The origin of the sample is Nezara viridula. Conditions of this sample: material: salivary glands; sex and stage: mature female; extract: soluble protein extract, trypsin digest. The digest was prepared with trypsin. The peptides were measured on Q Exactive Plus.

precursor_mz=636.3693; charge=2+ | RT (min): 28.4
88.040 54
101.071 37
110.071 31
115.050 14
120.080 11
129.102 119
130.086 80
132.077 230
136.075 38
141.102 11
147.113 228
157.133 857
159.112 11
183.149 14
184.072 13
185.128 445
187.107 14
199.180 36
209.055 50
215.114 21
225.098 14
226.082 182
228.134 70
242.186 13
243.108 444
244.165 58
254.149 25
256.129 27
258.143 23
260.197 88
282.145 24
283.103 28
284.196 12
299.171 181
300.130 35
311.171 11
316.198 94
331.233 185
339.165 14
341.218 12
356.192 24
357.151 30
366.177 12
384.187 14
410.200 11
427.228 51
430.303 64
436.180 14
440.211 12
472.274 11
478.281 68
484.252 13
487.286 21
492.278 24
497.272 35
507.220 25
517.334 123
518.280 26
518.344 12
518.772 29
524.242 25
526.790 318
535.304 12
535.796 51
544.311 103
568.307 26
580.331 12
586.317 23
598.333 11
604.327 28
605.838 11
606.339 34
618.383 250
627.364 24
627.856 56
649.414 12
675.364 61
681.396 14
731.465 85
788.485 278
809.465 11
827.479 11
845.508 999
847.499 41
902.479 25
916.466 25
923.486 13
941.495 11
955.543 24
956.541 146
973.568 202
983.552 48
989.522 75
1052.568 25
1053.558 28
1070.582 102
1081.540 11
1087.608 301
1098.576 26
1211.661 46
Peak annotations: 147.113 = y1 +K, 260.197 = y2 +L, 331.233 = y3 +A, 430.303 = y4 +V, 517.334 = y5 +S, 618.383 = y6 +T, 731.465 = y7 +L, 788.485 = y8 +G, 845.508 = y9 +G, 973.568 = y10 +Q, 487.286 = y10²⁺, 1087.608 = y11 +N, 544.311 = y11²⁺, 185.128 = b2 +AI, 299.171 = b3 +N, 427.228 = b4 +Q, 484.252 = b5 +G, 941.495 = b10, 129.102 = y1-H2O, 130.086 = y1-NH3, 242.186 = y2-H2O, 956.541 = y10-NH3, 478.281 = y10-H2O²⁺, 1070.582 = y11-NH3, 535.304 = y11-H2O²⁺, 535.796 = y11-NH3²⁺, 282.145 = b3-NH3, 410.200 = b4-NH3, 524.242 = b6-NH3, 923.486 = b10-H2O, 157.133 = a2, 627.364 = precursor-H2O²⁺, 627.856 = precursor-NH3²⁺, 115.050 = internal GG, 159.112 = internal SV-CO, 187.107 = internal SV, 215.114 = internal NQ-CO, 228.134 = internal IN, 243.108 = internal NQ, 258.143 = internal SVA, 284.196 = internal VAL, 300.130 = internal NQG, 356.192 = internal INQ, 357.151 = internal NQGG, 101.071 = imm Q
Peptide candidates:
1) AINQGGLTSVALK (firm)
Molecular formula: C55H98N16O18
Calculated mass: 1270.7245 Da
Precursor error: -0.4 ppm
Backbone bonds with an ion: 11 of 12
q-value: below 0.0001
From protein: Proteasome subunit alpha type (NEZAVI_LOCUS10931, A0A9P0MSU5)
Location: 31-43
Organism: Nezara viridula
Measured neutral mass: 1270.724 Da